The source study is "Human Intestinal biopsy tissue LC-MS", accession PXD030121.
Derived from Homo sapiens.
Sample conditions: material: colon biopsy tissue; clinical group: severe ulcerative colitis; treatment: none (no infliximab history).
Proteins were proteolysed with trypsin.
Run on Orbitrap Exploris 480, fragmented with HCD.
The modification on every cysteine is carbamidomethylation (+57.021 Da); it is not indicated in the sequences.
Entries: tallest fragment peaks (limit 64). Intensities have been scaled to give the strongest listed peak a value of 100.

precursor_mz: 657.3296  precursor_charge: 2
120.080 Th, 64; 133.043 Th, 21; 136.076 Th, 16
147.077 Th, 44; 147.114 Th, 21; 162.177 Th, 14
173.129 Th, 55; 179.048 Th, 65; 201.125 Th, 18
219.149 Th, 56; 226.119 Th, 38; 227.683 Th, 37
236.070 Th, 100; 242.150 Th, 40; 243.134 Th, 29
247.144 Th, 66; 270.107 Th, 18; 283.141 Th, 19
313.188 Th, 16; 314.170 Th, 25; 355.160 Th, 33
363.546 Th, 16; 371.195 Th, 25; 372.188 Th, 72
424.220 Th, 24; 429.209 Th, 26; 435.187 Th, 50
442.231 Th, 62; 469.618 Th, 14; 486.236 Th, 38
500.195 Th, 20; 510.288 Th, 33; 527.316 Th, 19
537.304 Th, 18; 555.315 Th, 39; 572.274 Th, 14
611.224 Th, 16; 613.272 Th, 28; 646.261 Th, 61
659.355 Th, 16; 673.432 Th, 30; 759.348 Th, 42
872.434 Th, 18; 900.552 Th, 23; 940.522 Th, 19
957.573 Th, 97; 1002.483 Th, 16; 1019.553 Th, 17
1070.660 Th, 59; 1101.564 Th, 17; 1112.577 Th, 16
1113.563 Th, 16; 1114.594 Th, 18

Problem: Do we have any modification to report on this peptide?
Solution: No modification to report.

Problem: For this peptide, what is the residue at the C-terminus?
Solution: A, alanine.

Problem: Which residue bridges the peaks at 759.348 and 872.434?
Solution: It works out to 113.086, which fits leucine or isoleucine (L/I) (residue mass 113.084).

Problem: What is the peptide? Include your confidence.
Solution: GALEALLCGGPQGA
How sure: 99%

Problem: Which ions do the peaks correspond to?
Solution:
- imm C(cam), 133.043
- y2, 147.077
- b3, 242.150
- int. GPQ, 283.141
- int. ALE, 314.170
- y4-NH3, 355.160
- b4, 371.195
- y4, 372.188
- b5-H2O, 424.220
- y5, 429.209
- b5, 442.231
- y6, 486.236
- b6-H2O, 537.304
- b6, 555.315
- y7, 646.261
- y8, 759.348
- y9, 872.434

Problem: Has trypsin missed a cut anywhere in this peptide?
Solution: None.

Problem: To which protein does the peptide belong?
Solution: Marginal zone B- and B1-cell-specific protein (MZB1, Q8WU39), residues 164 to 177.